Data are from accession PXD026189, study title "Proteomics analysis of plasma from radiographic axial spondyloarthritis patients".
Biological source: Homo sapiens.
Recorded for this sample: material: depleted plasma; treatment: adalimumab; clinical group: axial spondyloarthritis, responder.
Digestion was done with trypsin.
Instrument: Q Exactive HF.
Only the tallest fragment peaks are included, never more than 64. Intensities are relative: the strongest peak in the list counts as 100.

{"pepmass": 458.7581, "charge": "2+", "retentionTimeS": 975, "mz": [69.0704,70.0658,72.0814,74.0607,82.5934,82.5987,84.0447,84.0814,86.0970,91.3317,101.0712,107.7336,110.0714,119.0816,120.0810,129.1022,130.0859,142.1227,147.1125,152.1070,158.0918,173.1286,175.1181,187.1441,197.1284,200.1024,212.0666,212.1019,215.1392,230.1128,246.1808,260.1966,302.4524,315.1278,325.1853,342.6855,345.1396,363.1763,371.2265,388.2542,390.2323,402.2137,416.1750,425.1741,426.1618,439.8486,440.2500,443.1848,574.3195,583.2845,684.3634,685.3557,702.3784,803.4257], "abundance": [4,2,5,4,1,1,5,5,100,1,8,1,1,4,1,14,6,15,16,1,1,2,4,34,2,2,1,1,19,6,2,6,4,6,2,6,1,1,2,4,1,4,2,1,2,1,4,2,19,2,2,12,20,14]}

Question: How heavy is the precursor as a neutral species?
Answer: Result 915.502 Da; calc: (m/z − 1.00728) × 2.

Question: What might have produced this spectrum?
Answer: ITQDAQLK
Confidence in the match: 0.99
Also possible: -

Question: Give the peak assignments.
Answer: 147.11 (y1), 260.20 (y2), 388.25 (y3), 574.32 (y5), 702.38 (y6), 803.43 (y7), 402.21 (y7^2), 215.14 (b2), 129.10 (y1-H2O), 130.09 (y1-NH3), 371.23 (y3-NH3), 684.36 (y6-H2O), 685.36 (y6-NH3), 342.69 (y6-H2O^2), 197.13 (b2-H2O), 325.19 (b3-H2O), 187.14 (a2), 200.10 (AQ internal), 212.10 (TQ-H2O internal), 230.11 (TQ internal), 315.13 (QDA internal), 345.14 (TQD internal), 416.18 (TQDA internal), 443.18 (QDAQ internal), 74.06 (imm(T)), 84.04 (imm(Q-NH3)), 84.08 (imm(K-NH3)), 86.10 (imm(L/I)), 101.07 (imm(Q))

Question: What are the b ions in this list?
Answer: b2.